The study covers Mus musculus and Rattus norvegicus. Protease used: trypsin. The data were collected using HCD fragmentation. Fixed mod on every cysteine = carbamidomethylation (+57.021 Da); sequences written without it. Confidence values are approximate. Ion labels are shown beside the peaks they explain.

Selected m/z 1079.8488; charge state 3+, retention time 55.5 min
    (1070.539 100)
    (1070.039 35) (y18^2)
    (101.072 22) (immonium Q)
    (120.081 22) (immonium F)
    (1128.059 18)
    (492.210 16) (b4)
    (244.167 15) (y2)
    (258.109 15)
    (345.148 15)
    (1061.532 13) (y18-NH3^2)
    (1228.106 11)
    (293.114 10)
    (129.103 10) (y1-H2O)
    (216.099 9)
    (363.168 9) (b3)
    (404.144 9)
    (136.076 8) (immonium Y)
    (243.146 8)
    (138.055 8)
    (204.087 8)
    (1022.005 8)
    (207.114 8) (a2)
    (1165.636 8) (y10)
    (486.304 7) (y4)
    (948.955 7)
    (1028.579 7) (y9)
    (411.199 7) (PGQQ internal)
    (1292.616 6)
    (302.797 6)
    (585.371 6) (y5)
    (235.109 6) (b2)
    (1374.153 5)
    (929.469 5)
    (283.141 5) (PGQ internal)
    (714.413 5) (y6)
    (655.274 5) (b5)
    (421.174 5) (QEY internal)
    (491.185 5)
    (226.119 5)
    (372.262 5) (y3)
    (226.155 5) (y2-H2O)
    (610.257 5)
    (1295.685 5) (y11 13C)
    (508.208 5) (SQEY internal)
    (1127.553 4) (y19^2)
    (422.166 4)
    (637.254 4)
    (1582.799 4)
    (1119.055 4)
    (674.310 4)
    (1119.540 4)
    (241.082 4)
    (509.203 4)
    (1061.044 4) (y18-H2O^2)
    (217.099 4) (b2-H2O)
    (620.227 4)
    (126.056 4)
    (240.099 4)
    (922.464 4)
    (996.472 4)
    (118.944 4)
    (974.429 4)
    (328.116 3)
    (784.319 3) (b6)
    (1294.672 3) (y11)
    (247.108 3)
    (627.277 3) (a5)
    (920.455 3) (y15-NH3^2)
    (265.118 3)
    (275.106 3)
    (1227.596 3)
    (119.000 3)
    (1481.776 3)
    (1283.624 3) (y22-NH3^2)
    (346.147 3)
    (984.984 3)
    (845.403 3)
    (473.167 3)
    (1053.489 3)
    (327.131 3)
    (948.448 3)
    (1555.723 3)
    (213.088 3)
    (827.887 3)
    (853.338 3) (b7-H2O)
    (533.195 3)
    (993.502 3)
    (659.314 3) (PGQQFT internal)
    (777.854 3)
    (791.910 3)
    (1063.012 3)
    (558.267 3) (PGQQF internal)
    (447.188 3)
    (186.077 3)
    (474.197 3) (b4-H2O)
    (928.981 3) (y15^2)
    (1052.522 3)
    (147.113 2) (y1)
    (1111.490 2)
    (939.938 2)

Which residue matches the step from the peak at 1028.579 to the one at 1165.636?
Observed 137.057, residue mass 137.059, matched to histidine (H).

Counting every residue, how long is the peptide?
Number of residues: 27.

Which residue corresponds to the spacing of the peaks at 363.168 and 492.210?
They sit 129.042 apart, and that matches glutamate (E) (residue mass 129.043).

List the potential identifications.
FSQEYESIDPGQQFTWEHSNLEVNKPK - 0.99